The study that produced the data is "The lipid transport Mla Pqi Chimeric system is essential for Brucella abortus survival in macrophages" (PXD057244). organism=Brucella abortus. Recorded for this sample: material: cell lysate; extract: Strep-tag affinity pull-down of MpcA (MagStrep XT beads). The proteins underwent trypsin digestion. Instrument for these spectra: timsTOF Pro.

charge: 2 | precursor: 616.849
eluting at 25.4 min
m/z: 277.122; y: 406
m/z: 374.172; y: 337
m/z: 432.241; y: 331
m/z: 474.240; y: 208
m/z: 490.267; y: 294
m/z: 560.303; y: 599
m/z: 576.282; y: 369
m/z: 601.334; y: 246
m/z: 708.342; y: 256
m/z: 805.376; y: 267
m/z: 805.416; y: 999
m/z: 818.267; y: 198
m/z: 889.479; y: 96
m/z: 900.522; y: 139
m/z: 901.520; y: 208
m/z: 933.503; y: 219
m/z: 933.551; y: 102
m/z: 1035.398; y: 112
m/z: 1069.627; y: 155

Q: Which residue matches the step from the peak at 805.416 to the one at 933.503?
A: The observed gap, 128.087, agrees with the residue mass of lysine (K), 128.095.

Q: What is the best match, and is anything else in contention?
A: {"LSVKPEFVEGK": "99%"}

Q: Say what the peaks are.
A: 374.172: PEF internal; 432.241: y(4); 560.303: y(10)++; 805.416: y(7); 900.522: b(8); 933.503: y(8)